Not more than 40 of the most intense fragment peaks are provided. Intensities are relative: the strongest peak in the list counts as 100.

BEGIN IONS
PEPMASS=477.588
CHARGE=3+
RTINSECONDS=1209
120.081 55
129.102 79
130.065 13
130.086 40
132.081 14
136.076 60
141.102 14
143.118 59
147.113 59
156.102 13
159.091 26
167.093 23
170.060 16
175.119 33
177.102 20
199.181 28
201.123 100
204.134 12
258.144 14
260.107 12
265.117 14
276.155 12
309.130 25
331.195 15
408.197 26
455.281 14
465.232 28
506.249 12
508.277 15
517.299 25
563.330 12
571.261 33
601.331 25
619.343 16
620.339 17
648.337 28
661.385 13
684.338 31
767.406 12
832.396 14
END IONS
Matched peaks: y_1 147.113 | y_2 276.155 | y_5 517.299 | y_6 648.337 | b_2 309.130 | b_3 408.197 | b_4 571.261 | y_1-H2O 129.102 | y_1-NH3 130.086 | y_2-H2O 258.144 | internal MGA 260.107 | imm(Y) 136.076
Best hit: [Carbamidomethyl]-NHVYLVMGAIEK
Match confidence: possible, 50%
Also possible: NH[Carbamidomethyl]VYLVMGAIEK - unlikely, 20%
The peaks do not settle the modification site.
Observed mass: 1429.742 Da

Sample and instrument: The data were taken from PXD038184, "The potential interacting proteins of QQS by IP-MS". In terms of species, the sample is from Arabidopsis thaliana. The sample was digested using trypsin. Run on LTQ, fragmented with HCD.